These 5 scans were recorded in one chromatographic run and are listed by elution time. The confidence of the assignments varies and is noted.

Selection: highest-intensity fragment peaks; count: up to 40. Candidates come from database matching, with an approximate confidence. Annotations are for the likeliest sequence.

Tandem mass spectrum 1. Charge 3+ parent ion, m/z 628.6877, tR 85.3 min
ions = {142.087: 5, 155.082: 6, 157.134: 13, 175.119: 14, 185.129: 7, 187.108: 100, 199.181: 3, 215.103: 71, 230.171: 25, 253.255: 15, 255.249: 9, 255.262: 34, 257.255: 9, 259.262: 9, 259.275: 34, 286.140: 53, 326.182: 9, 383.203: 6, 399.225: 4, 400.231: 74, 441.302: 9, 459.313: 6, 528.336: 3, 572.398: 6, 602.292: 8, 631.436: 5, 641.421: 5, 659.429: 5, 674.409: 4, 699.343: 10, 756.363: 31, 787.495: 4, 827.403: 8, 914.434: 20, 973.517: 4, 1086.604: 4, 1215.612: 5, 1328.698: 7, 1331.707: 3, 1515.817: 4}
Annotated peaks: internal GP (155.08) | internal AI-CO (157.13) | y1+ (175.12) | internal AI (185.13) | a2+ (187.11) | b2+ (215.10) | tag ion (230.17) | b3+ (286.14) | y3-NH3+ (326.18) | y4-NH3+ (383.20) | b4+ (399.23) | y4+ (400.23) | internal TK[+229.1629]-H2O (441.30) | internal TK[+229.1629] (459.31) | internal LTK[+229.1629] (572.40) | y6+ (602.29) | internal LTK[+229.1629]S (659.43) | y7+ (699.34) | y8+ (756.36) | y9+ (827.40) | y10+ (914.43)
Call: DVAILTK[+229.1629]SAGPSDGPAR
Estimated probability: 99%

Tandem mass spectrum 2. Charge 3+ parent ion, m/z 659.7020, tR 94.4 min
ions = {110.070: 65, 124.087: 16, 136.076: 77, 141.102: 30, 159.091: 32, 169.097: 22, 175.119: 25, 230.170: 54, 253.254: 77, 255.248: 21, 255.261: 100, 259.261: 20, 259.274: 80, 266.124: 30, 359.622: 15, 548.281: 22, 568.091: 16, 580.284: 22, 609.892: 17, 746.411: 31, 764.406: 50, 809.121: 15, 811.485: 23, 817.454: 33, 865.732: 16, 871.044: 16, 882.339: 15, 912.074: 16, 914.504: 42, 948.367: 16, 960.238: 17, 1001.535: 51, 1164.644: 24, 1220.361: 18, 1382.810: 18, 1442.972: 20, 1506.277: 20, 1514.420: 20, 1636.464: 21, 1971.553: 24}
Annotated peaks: H immonium (110.07) | y1+ (175.12) | b2+ (266.12) | b5+ (580.28) | y7+ (746.41) | b7+ (764.41) | y8+ (817.45) | y9+ (914.50) | y10+ (1001.54)
Call: HQVNTLAVISPAGQVSSIR
Estimated probability: 90%

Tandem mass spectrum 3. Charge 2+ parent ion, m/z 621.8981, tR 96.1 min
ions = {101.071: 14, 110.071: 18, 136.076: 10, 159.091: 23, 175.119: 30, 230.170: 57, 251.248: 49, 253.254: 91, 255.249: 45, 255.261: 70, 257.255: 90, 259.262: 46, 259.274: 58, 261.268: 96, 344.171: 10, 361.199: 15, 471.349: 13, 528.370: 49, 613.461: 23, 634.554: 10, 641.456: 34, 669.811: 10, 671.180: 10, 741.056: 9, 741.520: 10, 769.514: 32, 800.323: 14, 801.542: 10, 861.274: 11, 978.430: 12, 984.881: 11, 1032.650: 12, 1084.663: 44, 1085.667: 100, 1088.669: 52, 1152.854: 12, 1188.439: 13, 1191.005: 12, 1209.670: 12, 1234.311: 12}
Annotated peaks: Q immonium (101.07) | W immonium (159.09) | y1+ (175.12) | tag ion (230.17) | y2-NH3+ (344.17) | y2+ (361.20) | b2+ (471.35) | b3+ (528.37) | a4+ (613.46) | b4+ (641.46) | a5+ (741.52) | b5+ (769.51)
Call: K[+229.1629]LGIQIWR
Estimated probability: 90%

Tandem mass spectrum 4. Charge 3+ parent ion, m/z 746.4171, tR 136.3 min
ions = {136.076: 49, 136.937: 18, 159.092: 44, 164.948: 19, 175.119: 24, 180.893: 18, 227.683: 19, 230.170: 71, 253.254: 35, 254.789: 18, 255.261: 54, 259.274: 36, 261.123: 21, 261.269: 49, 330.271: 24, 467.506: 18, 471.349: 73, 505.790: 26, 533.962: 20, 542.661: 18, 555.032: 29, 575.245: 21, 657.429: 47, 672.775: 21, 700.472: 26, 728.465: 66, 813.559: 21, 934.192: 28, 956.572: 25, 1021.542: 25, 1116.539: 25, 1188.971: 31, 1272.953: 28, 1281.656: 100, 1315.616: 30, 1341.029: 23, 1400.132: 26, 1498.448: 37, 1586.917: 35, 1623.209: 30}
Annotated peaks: Y immonium (136.08) | W immonium (159.09) | y1+ (175.12) | tag ion (230.17) | a1+ (330.27) | b2+ (471.35) | b3+ (657.43) | a4+ (700.47) | b4+ (728.47) | b6+ (956.57) | y9+ (1021.54) | y11+ (1281.66)
Call: K[+229.1629]LWAVEPYNQFSGSLIR
Estimated probability: 75%

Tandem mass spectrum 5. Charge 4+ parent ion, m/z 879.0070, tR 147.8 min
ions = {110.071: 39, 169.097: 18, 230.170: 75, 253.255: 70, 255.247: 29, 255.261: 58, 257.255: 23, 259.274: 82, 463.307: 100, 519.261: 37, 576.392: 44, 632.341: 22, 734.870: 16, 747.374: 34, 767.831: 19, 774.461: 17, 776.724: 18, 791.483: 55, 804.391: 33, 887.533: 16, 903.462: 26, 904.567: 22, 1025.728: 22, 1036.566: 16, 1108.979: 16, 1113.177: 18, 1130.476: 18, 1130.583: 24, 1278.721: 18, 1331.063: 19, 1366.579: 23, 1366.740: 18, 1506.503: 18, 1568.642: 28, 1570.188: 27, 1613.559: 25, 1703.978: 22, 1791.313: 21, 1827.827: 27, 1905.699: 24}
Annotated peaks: H immonium (110.07) | tag ion (230.17) | y2+ (463.31) | b3+ (519.26) | y3+ (576.39) | b4+ (632.34) | b5+ (747.37) | y5-NH3+ (774.46) | y5+ (791.48) | b6+ (804.39) | y6-NH3+ (887.53) | b7+ (903.46) | y6+ (904.57) | b9+ (1130.58)
Call: [+229.1629]-SSDIN[+0.9840]GVNLHFK[+229.1629]PIGPSSTVVLNTLSK[+229.1629]
Estimated probability: 90%

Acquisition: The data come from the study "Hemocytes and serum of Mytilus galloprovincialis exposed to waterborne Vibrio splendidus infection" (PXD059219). Sample origin: Mytilus galloprovincialis. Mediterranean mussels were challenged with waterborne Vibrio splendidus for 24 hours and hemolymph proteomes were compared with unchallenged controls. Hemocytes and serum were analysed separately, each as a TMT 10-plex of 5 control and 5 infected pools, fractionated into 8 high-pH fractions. Enzymatic digestion was performed using trypsin. Instrument used: LTQ Orbitrap Elite.